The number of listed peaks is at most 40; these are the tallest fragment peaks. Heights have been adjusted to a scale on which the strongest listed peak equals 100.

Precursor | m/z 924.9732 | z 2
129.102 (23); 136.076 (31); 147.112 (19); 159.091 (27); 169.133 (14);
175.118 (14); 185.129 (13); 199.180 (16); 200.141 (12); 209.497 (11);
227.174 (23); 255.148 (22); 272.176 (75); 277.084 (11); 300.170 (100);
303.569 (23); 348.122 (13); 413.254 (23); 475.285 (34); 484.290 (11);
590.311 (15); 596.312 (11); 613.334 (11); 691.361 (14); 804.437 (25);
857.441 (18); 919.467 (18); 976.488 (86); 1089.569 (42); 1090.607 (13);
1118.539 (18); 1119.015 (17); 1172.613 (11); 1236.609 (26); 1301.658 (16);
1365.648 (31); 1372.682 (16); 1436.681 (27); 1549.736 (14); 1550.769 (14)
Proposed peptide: WLLAEM(+15.99)LGDLTDSQLK, 99%
PTMs: oxidation on M6
Formula: C82H133N19O27S
Monoisotopic mass: 1847.9339 Da
Precursor mass error: -1.1 ppm
Intensity explained: 76%
Source protein: Eukaryotic translation initiation factor 3 subunit K (EIF3K, Q3T0V3)
Position in protein: 156-171
Taxon: Bos taurus
Stretches of unproven order: W1-L2, S13-L15
Annotation:
- y1, 147.112
- y4, 475.285
- y5, 590.311
- y6, 691.361
- y7, 804.437
- y8, 919.467
- y9, 976.488
- y10, 1089.569
- y11, 1236.609
- y12, 1365.648
- y13, 1436.681
- b2, 300.170
- b3, 413.254
- b4, 484.290
- b5, 613.334
- y1-H2O, 129.102
- y11-CH4SO, 1172.613
- y12-CH4SO, 1301.658
- y13-CH4SO, 1372.682
- a2, 272.176
- internal-LA, 185.129
- internal-LL-CO, 199.180
- internal-LL, 227.174
- internal-EM(+15.99), 277.084
- internal-AEM(+15.99), 348.122
- imm(W), 159.091

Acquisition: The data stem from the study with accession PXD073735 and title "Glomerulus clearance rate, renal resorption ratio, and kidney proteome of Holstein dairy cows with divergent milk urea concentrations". Sample species: Bos taurus. Sample conditions: strain: German Holstein; material: kidney cortex and medulla; medium: total mixed ration, 15% crude protein. Proteins were subjected to digestion with trypsin. Which instrument? Q Exactive HF.